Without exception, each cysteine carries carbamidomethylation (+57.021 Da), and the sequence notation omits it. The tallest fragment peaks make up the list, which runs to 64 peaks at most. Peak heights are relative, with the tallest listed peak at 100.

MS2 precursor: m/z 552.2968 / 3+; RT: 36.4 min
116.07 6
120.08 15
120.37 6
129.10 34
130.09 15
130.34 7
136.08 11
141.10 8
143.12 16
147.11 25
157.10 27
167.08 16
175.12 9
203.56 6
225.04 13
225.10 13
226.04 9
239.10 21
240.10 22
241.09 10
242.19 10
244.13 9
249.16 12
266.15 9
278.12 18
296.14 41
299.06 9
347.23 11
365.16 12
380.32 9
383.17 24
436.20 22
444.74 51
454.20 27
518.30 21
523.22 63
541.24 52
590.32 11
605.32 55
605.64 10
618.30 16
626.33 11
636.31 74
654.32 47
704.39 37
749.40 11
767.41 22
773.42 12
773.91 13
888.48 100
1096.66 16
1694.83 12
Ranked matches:
- SAHSASLIPSVSNGSLK: 99%
PTMs: none
Elemental formula: C70H119N21O25
Calculated mass: 1653.8686 Da
Matched intensity: 70%
Cleavages seen: 11 of 16
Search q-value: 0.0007
Order not fixed by the main ion series: S1-H3, P9-S10, N13-G14, S15-L16
Interpreted peaks: y1 147.11 | y3 347.23 | y5 518.30 | y6 605.32 | y7 704.39 | y9 888.48 | y9^2 444.74 | b3 296.14 | b4 383.17 | b5 454.20 | b6 541.24 | b7 654.32 | b8 767.41 | y1-H2O 129.10 | y1-NH3 130.09 | y2-H2O 242.19 | y8-H2O 773.42 | b3-H2O 278.12 | b4-H2O 365.16 | b5-H2O 436.20 | b6-H2O 523.22 | b7-H2O 636.31 | a7 626.33 | int(HS) 225.10

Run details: Origin (species): Mus musculus. The study characterises proteins bound to LINE-1 ORF1p in testes of piRNA-deficient Maelstrom null mice, where ORF1p forms cytoplasmic aggregates in spermatocytes. Anti-ORF1p co-immunoprecipitations were compared with beads-only and IgG isotype controls in two independent experiments. The design also includes higher-stringency washes (300 mM KCl) and RNase treatment of extracts before immunoprecipitation. Recorded for this sample: strain: C57BL/6; material: testis extract; genotype: Mael knockout; time: 3 months of age; treatment: anti-ORF1p immunoprecipitation; extract: 300 mM KCl wash; rnase treatment: none. Enzyme used for proteolysis: trypsin. Spectra were acquired by HCD fragmentation; the instrument was Q Exactive.